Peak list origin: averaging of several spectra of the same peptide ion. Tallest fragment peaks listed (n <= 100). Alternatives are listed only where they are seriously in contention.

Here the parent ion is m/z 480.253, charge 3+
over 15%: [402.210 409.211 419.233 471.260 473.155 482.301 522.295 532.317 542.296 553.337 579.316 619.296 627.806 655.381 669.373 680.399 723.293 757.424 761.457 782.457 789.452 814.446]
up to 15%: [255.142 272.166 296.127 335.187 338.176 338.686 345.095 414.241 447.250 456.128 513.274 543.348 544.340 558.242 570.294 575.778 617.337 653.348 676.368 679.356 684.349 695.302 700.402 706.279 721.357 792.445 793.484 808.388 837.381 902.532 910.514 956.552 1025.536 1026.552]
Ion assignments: 419.233 (y3 +PFR), 532.317 (y4 +I), 669.373 (y5 +H), 335.187 (y5++), 782.457 (y6 +I), 910.514 (y7 +Q), 1025.536 (y8 +D), 513.274 (y8++), 570.294 (y9++ +N), 627.806 (y10++ +D), 684.349 (y11++ +L), 402.210 (y3-NH3), 447.250 (y7-NH3++), 619.296 (y10-NH3++), 345.095 (internal DND), 473.155 (internal DNDQ), 1026.552 (y8 isotope)
Putative IDs:
#1 ALDNDQIHIPFR | 0.99
PTMs: none | Intensity explained: 36%

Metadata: Material from Zea mays was analysed. Fragmentation used: CID.